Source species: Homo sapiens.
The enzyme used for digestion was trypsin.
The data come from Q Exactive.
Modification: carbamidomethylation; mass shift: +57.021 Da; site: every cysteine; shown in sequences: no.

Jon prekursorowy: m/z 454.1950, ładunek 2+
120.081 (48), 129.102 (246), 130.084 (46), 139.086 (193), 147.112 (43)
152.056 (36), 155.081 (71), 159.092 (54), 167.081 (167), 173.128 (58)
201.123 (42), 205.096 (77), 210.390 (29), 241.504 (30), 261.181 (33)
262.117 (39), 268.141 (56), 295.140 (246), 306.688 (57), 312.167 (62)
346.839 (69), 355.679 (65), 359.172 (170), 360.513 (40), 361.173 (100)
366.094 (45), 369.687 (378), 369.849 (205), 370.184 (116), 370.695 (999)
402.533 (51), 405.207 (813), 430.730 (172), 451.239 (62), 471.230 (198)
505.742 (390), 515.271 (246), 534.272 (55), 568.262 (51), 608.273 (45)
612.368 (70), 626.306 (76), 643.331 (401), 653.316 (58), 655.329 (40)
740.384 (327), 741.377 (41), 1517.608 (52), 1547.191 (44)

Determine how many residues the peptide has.
7 residues long.

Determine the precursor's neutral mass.
The m/z less the proton mass (1.00728), all multiplied by 2, is 906.375 Da.

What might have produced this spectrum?
S[Phospho]PQRPGW
Match probability: 99%

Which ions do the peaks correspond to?
int. PG = 155.081; Imm-W = 159.092; b2-98 = 167.081; y1 = 205.096; y2 = 262.117; b3-98 = 295.140; y3 = 359.172; y6(2+) = 370.695; parent-98(2+) = 405.207; b4-98 = 451.239; y4 = 515.271; y5-17 = 626.306; y5 = 643.331; y6 = 740.384

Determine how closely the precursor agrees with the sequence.
Compared with the calculated m/z (454.1947), the error amounts to +0.6 ppm.